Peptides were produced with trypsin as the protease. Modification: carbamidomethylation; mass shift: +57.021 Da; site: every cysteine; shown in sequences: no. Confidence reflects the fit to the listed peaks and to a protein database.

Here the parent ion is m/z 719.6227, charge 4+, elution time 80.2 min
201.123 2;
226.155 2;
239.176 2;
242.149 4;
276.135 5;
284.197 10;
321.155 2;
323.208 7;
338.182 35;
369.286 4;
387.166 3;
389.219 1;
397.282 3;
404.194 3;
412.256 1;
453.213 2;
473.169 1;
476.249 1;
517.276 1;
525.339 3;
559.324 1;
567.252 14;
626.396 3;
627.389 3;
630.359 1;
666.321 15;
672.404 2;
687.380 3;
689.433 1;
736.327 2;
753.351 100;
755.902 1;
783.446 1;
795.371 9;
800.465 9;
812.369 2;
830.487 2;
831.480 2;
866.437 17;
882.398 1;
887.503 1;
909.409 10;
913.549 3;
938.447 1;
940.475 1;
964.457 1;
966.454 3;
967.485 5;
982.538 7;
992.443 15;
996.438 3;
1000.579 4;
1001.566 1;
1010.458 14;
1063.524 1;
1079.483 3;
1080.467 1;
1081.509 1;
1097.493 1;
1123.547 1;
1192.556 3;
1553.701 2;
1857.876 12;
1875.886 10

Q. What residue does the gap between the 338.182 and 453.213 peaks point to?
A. Between the peaks lies a gap of 115.031, matching aspartate (D), for which the residue mass is 115.027.

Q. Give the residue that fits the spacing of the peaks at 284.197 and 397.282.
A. With a residue mass of 113.084, leucine or isoleucine (L/I) matches the gap of 113.085.

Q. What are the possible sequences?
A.
  IGLIQFQLSPPKPDMENTISVNDYR (confidence 0.99)

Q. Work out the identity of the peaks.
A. 201.123 is int. LS, 226.155 is int. PK, 242.149 is int. IQ, 276.135 is int. QF, 284.197 is b3, 321.155 is y2-NH3, 323.208 is int. PPK, 338.182 is y2, 369.286 is a4, 389.219 is int. IQF, 397.282 is b4, 404.194 is int. QFQ, 412.256 is int. GLIQ, 453.213 is y3, 473.169 is int. PDME, 476.249 is int. FQLS, 517.276 is int. IQFQ, 525.339 is b5, 567.252 is y4, 666.321 is y5, 672.404 is b6, 736.327 is y6-NH3, 753.351 is y6, 783.446 is b7-NH3, 800.465 is b7, 866.437 is y7, 913.549 is b8, 938.447 is y16^2, 967.485 is y8, 1000.579 is b9, 1063.524 is y9-H2O, 1192.556 is y10-H2O, 1553.701 is y13, 1857.876 is y16-H2O, 1875.886 is y16

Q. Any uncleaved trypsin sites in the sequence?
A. No missed sites.

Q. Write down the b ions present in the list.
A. b3, b4, b5, b6, b7, b8 and b9.

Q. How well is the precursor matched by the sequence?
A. The theoretical m/z is 719.6219, which gives an error of +1.1 ppm.